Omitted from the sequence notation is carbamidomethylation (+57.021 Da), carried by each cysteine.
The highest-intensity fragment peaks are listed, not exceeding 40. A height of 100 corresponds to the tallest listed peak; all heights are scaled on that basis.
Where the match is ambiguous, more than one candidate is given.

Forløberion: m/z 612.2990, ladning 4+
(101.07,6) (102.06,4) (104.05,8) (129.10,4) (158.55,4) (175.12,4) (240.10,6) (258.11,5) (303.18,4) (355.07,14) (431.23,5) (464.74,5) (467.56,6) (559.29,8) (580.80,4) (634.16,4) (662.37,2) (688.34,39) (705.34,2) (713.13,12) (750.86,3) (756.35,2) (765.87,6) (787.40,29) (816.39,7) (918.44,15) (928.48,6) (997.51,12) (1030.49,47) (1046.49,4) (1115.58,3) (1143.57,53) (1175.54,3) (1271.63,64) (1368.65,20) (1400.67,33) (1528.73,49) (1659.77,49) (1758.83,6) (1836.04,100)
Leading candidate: RRLDGESSELQEQMVEQQQR
Probability correct: 99%
Chemical formula: C97H164N34O38S; Explained intensity: 68%; Bonds covered: 11 of 19; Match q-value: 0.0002; Source protein: Myosin-14 (MYH14, Q7Z406); Protein's organism: Homo sapiens; Measured neutral mass: 2445.167 Da; Residues the ladder does not order: R1-E9
Marked peaks:
b11: 1271.63
b10: 1143.57
b14: 1659.77
b13: 1528.73
b9: 1030.49
y5: 688.34
b12: 1400.67
y6: 787.40
y7: 918.44
imm. M: 104.05
y4: 559.29
b12+++: 467.56
imm. Q: 101.07
int QE-H2O: 240.10
b15: 1758.83
int QE: 258.11
y3: 431.23
y1: 175.12
imm. E: 102.06
y2: 303.18
y9: 1175.54
a10: 1115.58
b13-NH3++: 756.35

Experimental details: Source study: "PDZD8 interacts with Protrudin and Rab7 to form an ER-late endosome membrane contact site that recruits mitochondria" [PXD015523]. The sample is from Homo sapiens. Experimental condition: strain: HCT116; material: cells; treatment: DSP crosslinking; extract: immunoprecipitation, on-bead tryptic digest. Proteolysis: trypsin. Spectra from Q Exactive Plus. Peaks come from MaxQuant's processed lists, in which most multiply charged fragments are given as 1+.